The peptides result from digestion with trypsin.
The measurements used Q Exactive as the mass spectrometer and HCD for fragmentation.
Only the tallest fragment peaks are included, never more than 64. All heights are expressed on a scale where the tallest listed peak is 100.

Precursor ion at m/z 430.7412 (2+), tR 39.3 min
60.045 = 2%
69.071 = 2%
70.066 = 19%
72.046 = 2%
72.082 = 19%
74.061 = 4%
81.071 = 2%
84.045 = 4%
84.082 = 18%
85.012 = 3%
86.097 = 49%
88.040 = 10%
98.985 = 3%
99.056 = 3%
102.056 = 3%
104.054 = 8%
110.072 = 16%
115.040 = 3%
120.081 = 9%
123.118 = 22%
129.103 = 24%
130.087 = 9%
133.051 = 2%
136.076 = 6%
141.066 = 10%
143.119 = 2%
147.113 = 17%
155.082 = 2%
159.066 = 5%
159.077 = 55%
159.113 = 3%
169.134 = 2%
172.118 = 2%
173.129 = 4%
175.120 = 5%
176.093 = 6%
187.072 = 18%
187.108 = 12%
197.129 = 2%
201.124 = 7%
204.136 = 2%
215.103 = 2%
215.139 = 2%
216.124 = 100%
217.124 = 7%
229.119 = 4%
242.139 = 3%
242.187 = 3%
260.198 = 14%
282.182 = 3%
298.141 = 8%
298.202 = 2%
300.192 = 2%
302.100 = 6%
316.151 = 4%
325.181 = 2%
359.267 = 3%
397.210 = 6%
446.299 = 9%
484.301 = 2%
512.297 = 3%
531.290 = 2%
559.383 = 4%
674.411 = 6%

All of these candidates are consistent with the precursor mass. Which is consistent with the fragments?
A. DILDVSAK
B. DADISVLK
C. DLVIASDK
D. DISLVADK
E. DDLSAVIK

Best fit: B

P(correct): 99%
Assigned peaks:
- Imm-S, 60.045
- Imm-V, 72.082
- Imm-K-NH3, 84.082
- Imm-L/I, 86.097
- a1, 88.040
- y1-H2O, 129.103
- y1-NH3, 130.087
- y1, 147.113
- a2, 159.077
- b2, 187.072
- y4-NH3++, 215.139
- y2-H2O, 242.187
- y2, 260.198
- internal-ISV-H2O, 282.182
- internal-DIS-H2O, 298.141
- internal-ISV, 300.192
- b3, 302.100
- internal-DIS, 316.151
- y3, 359.267
- y4, 446.299
- y5, 559.383
- y6, 674.411